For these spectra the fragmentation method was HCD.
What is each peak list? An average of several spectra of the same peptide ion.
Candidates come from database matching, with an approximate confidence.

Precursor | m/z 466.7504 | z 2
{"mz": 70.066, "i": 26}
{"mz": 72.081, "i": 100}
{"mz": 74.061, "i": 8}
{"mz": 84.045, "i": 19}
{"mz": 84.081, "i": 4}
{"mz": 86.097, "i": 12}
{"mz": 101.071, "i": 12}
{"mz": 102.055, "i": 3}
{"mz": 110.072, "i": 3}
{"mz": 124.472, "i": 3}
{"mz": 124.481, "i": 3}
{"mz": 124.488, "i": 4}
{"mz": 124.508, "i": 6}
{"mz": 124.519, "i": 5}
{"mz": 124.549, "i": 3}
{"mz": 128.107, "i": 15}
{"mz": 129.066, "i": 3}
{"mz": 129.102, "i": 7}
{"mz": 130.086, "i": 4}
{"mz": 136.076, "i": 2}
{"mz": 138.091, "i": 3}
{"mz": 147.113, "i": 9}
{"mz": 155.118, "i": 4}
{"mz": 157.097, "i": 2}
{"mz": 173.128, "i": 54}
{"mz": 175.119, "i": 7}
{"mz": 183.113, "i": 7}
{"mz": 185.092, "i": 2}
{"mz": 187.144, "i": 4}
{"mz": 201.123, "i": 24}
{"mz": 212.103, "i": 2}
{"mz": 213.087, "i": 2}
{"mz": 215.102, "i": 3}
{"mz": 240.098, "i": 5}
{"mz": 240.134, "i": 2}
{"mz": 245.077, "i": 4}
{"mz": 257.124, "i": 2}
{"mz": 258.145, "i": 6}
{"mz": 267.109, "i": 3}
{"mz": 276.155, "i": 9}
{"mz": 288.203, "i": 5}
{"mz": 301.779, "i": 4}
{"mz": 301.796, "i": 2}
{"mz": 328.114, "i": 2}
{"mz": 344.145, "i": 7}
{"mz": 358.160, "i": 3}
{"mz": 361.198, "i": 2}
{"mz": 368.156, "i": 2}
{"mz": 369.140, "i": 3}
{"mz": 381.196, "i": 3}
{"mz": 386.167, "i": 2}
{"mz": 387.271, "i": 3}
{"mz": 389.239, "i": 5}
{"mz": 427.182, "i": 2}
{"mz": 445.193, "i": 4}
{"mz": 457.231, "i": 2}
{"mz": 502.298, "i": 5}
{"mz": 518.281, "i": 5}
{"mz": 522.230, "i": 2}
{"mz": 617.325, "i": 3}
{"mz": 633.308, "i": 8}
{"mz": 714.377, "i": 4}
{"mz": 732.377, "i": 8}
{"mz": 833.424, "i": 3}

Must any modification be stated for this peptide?
No modifications to list.

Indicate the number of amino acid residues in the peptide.
A total of 8 residues.

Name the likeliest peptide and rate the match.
{"VTVDEIEK": "99%"}

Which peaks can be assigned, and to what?
72.081 → immonium V
74.061 → immonium T
84.045 → immonium E-H2O
84.081 → immonium K-NH3
86.097 → immonium L/I
102.055 → immonium E
129.102 → y1-H2O
130.086 → y1-NH3
147.113 → y1
173.128 → a2
183.113 → b2-H2O
201.123 → b2
215.102 → int. VD
245.077 → int. DE
258.145 → y2-H2O
276.155 → y2
344.145 → int. VDE
358.160 → int. DEI
389.239 → y3
445.193 → int. TVDE
457.231 → int. VDEI
518.281 → y4
633.308 → y5
732.377 → y6
833.424 → y7

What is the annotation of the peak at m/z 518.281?
m/z 518.281 = y4; the last 4 residues (EIEK), charge 1+.

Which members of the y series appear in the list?
y1, y2, y3, y4, y5, y6 and y7.